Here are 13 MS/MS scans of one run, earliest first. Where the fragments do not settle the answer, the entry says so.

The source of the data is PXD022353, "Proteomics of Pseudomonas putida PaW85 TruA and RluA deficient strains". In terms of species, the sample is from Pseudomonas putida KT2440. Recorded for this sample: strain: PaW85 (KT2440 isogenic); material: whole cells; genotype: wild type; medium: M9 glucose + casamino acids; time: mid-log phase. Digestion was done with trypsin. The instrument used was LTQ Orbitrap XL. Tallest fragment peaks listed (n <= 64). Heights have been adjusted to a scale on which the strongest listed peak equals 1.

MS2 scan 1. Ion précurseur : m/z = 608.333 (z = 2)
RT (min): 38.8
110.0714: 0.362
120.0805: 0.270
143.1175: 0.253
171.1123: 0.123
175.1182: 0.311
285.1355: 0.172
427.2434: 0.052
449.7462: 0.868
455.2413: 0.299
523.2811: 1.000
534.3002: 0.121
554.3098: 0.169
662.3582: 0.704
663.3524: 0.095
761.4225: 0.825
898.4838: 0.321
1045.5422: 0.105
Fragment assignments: y1 +R 175.1182 | y5 534.3002 | y6 +Q 662.3582 | y7 +V 761.4225 | y8 +H 898.4838 | y8^2 449.7462 | y9 +F 1045.5422 | y9^2 523.2811 | b2 +AV 171.1123 | b4 +FH 455.2413 | b5 +V 554.3098 | a2 143.1175 | a4 427.2434 | internal-FH 285.1355 | H immonium 110.0714 | F immonium 120.0805
Putative peptide: AVFHVQSSGKR
ID confidence: 0.99

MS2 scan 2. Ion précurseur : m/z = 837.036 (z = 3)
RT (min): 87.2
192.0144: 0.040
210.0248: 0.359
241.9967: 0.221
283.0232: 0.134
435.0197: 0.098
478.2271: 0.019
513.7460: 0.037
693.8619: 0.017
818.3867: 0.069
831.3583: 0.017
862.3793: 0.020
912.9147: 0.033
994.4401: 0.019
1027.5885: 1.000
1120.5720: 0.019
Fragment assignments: y7 818.3867 | y8^2 +H 478.2271 | y9^2 +A 513.7460 | y15^2 862.3793 | y16^2 +T 912.9147 | y17^2 +Y 994.4401 | precursor-NH3^3 831.3583
Putative peptide: ATADYYTHQVSMDAHGAHQSYR
ID confidence: 0.90

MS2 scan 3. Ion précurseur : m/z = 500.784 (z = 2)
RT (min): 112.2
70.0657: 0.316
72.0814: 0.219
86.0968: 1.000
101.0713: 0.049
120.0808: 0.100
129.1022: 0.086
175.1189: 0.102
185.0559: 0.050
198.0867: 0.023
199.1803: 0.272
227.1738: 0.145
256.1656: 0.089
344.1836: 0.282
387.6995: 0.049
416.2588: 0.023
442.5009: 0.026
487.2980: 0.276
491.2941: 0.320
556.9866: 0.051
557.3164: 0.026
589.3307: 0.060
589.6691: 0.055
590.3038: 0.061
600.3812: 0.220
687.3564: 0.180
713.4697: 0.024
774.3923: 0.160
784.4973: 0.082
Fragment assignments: y1 +R 175.1189 | y6 590.3038 | y7 +P 687.3564 | y7^2 344.1836 | y8 +S 774.3923 | y8^2 387.6995 | b2 +LL 227.1738 | a2 199.1803 | P immonium 70.0657 | L/I immonium 86.0968
Putative peptide: LLSPGGGLMR
ID confidence: 0.90

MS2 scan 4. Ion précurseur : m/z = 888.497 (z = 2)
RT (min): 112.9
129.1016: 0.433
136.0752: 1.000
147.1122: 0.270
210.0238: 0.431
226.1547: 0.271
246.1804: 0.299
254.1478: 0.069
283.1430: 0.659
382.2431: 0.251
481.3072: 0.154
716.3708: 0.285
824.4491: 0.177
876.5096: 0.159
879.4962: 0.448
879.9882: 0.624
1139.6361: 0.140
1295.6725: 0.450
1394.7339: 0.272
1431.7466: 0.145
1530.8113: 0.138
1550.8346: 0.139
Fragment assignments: y1 +K 147.1122 | y2 +V 246.1804 | y12 1295.6725 | y13 +V 1394.7339 | y15 +GV 1550.8346 | y16^2 +P 824.4491 | b2 +KP 226.1547 | b4 +GV 382.2431 | b5 +V 481.3072 | b12 1139.6361 | b14 +YE 1431.7466 | b14^2 716.3708 | b15 +V 1530.8113 | y1-H2O 129.1016 | precursor-H2O^2 879.4962 | precursor-NH3^2 879.9882 | internal-PGV 254.1478 | Y immonium 136.0752
Putative peptide: KPGVVTTASGLQYEVVK
ID confidence: 0.99

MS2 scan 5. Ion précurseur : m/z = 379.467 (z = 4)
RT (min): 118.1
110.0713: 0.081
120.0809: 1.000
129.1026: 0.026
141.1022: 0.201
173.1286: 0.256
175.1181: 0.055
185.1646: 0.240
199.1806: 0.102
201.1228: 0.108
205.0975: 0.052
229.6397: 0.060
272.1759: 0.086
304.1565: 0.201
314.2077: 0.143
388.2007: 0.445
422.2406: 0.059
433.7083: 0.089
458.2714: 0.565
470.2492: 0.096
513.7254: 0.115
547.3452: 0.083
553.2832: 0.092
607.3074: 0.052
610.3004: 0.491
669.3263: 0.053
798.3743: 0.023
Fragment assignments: y1 +R 175.1181 | y4 +AHS 470.2492 | y5 +H 607.3074 | y5^2 304.1565 | y7^2 +PA 388.2007 | b2 +SI 201.1228 | b3 +L 314.2077 | a2 173.1286 | H immonium 110.0713
Putative peptide: SILVVLDPAHAHSR
ID confidence: 0.90

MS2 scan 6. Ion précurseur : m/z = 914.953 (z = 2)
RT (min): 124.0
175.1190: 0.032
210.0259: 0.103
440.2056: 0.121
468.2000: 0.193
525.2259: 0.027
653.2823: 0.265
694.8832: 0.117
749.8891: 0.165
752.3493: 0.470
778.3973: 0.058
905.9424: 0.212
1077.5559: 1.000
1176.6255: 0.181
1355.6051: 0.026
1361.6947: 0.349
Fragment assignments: y1 +R 175.1190 | y9 1077.5559 | y10 +V 1176.6255 | y12 +GQ 1361.6947 | y13^2 +H 749.8891 | y14^2 +G 778.3973 | b5 468.2000 | b6 +G 525.2259 | b7 +Q 653.2823 | b8 +V 752.3493 | a5 440.2056 | precursor-H2O^2 905.9424
Putative peptide: AAMGHGQVPAEYSEIIR
ID confidence: 0.90

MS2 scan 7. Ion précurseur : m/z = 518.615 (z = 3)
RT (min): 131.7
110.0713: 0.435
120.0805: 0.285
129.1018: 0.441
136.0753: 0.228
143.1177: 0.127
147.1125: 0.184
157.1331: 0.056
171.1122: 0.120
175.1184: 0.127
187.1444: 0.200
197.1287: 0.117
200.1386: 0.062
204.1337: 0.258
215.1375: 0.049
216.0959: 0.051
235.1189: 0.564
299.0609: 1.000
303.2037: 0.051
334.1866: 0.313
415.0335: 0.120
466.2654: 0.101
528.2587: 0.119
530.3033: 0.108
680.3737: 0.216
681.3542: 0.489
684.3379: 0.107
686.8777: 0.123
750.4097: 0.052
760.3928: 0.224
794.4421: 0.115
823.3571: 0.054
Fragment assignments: y1 +K 147.1125 | y2 +G 204.1337 | y3 +V 303.2037 | y4 +Y 466.2654 | y6 +SQ 681.3542 | y7 +L 794.4421 | b2 +PH 235.1189 | b3 +V 334.1866 | b5 +PV 530.3033 | b7 +TE 760.3928 | y1-H2O 129.1018 | internal-VP 197.1287 | internal-SQ 216.0959 | H immonium 110.0713 | Y immonium 136.0753
Putative peptide: PHVPVTELSQYVGK
ID confidence: 0.99

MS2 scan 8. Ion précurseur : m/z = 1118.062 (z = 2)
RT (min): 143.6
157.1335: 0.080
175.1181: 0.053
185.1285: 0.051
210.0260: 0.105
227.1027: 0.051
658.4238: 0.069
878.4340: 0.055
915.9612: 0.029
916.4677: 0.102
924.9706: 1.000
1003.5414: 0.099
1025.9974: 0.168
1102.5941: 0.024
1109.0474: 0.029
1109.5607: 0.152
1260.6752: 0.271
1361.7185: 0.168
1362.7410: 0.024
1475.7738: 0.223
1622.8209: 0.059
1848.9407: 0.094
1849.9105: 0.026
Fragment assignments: y1 +R 175.1181 | y5 658.4238 | y8 +ETD 1003.5414 | y9 +V 1102.5941 | y11 +GT 1260.6752 | y12 +T 1361.7185 | y13 +N 1475.7738 | y14 +F 1622.8209 | y16 +PE 1848.9407 | y16^2 924.9706 | y18^2 +SD 1025.9974 | b2 +AI 185.1285 | y16-H2O^2 915.9612 | y16-NH3^2 916.4677 | a2 157.1335 | precursor-H2O^2 1109.0474 | precursor-NH3^2 1109.5607 | internal-PE 227.1027
Putative peptide: AISDPEFNTGTVETDKELLR
ID confidence: 0.99

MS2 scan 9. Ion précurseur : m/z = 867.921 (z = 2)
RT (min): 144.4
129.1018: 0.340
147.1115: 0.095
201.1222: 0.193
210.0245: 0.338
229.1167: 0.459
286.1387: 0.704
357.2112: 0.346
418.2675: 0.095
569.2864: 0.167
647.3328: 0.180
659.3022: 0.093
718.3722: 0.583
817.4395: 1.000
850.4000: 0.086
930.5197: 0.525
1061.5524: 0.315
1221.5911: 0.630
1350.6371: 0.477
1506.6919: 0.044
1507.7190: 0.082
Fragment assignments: y1 +K 147.1115 | y4 +ATV 418.2675 | y6 +ND 647.3328 | y7 +A 718.3722 | y8 +V 817.4395 | y9 +I 930.5197 | y10 +M 1061.5524 | y11 +C[Carbamidomethyl] 1221.5911 | y12 +E 1350.6371 | b2 +VE 229.1167 | b3 +G 286.1387 | y1-H2O 129.1018 | a2 201.1222
Putative peptide: VEGVEC[Carbamidomethyl]MIVANDATVK
ID confidence: 0.99

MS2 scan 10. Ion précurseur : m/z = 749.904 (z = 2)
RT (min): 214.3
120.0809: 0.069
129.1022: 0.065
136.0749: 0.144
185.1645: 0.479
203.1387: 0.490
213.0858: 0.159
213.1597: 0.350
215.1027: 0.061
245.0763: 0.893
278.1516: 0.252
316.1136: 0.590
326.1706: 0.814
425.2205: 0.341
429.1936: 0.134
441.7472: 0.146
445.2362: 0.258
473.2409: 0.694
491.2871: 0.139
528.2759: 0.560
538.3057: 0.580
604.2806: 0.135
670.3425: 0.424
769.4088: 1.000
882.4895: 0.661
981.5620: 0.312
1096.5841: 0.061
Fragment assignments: y2 +IA 203.1387 | b2 +LV 213.1597 | b6 670.3425 | b7 +V 769.4088 | b8 +L 882.4895 | b9 +V 981.5620 | b10 +D 1096.5841 | a2 185.1645 | internal-DEA 316.1136
Putative peptide: LVEEAQVLVDEAIA
ID confidence: 0.99

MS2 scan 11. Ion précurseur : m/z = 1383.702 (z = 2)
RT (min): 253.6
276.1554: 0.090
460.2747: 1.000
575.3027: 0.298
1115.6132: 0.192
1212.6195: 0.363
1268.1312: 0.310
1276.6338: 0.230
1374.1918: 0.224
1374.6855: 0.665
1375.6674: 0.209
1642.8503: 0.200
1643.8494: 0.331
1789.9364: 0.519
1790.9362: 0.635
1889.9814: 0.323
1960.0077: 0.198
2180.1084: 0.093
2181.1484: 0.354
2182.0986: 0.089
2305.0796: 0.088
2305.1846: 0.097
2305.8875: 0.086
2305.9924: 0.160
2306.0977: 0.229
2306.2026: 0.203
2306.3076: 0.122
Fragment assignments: y2 +EK 276.1554 | y4 +AI 460.2747 | y5 +D 575.3027 | y10 1115.6132 | y15 1642.8503 | y16 +F 1789.9364 | y18 +AV 1960.0077 | y20 +GY 2180.1084 | precursor-H2O^2 1374.6855 | y15 M+1 1643.8494 | y16 M+1 1790.9362
Putative peptide: NTQGWGYAVFGEVIEGREVVDAIEK
ID confidence: 0.90

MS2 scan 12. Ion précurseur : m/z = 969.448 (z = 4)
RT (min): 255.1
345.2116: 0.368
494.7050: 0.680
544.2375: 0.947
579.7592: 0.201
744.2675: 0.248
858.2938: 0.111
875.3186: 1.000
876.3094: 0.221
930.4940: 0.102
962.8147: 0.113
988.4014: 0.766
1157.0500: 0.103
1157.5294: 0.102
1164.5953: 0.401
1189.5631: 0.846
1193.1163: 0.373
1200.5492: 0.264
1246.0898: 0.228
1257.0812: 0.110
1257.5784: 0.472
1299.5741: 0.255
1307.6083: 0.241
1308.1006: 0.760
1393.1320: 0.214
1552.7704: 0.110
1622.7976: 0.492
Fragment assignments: y3 +PTK 345.2116 | b8 744.2675 | b9 +M 875.3186 | b10 +L 988.4014 | b13 +VAV 1257.5784 | b9-NH3 858.2938
Putative peptide: QAGADDADMLVAVTNSDETNM[Oxidation]VAC[Carbamidomethyl]QVAHTLFHTPTK
ID confidence: 0.60

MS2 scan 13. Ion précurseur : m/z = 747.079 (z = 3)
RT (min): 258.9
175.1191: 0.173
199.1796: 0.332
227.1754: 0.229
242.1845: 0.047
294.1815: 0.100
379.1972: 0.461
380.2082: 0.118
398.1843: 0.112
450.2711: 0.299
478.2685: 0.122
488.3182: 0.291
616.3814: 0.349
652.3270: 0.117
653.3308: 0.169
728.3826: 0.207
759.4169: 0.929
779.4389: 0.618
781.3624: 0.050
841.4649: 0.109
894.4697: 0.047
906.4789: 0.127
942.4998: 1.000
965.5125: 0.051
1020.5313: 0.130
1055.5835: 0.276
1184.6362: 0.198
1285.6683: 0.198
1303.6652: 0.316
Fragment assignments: y1 +R 175.1191 | y4 +TLV 488.3182 | y5 +Q 616.3814 | y6 +Y 779.4389 | y7 +Y 942.4998 | y10 +TEI 1285.6683 | b2 +IL 227.1754 | b7 728.3826 | b8 +L 841.4649 | b10 +LT 1055.5835 | b11 +E 1184.6362 | a2 199.1796
Putative peptide: ILASDLDLLTEIYYQTLVR
ID confidence: 0.99